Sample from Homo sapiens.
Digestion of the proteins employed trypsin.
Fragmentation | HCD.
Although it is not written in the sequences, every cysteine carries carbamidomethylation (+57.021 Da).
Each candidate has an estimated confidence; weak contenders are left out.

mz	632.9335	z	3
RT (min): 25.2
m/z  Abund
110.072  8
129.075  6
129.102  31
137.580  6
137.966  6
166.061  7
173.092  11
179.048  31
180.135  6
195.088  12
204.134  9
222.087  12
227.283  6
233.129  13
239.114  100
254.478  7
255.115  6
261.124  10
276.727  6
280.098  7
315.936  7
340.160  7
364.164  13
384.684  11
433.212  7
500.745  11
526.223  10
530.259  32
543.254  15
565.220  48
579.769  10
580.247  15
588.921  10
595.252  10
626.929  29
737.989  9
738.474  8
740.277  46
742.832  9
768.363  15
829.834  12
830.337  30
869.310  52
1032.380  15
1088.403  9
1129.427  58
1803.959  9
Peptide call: (+43.01)-AHMEKKPYECSECGK
Posterior probability: 90%
Could also be: none in contention
Modified residues: carbamylation on the N-terminus; Precursor mass error: -9.4 ppm; Bond coverage: 7 of 14; Measured neutral mass: 1895.779 Da
Annotation:
m/z 110.072: immonium H
m/z 129.102: y1-H2O+
m/z 204.134: y2+
m/z 364.164: y3+
m/z 565.220: y9++
m/z 580.247: y5+
m/z 626.929: prec-H2O+++
m/z 740.277: y6+
m/z 869.310: y7+
m/z 1032.380: y8+
m/z 1129.427: y9+